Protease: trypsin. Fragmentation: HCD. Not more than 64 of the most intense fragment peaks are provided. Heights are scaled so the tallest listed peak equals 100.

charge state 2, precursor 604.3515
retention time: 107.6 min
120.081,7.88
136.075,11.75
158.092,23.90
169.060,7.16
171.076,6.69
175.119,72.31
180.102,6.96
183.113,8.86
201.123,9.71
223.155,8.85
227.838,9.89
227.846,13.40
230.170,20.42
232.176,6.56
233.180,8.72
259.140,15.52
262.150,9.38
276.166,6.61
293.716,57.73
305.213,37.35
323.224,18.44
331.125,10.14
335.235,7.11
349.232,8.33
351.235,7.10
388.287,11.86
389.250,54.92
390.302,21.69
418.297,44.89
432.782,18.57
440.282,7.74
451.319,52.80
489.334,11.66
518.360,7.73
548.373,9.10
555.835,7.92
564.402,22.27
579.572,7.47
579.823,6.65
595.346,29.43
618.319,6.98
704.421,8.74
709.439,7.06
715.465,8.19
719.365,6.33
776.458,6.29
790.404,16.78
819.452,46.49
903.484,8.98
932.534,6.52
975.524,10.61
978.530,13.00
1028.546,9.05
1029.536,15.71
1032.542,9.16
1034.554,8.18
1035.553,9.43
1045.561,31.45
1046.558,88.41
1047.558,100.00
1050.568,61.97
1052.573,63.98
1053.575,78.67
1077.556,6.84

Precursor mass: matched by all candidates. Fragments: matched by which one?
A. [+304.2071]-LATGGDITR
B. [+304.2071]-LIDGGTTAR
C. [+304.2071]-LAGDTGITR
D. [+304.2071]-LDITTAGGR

A
Number of matched b and y ions: 11 for A, 3 for B, 9 for C and 3 for D.

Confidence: confident
Assigned peaks: y1-NH3 (158.092), y1 (175.119), y2-NH3 (259.140), y2 (276.166), whole tag (305.213), TGGD internal (331.125), y3 (389.250), a1 (390.302), b1 (418.297), b2 (489.334), prec-H2O++ (595.346), y6 (618.319), b5 (704.421), y7 (719.365), y8 (790.404), b6 (819.452), b7 (932.534)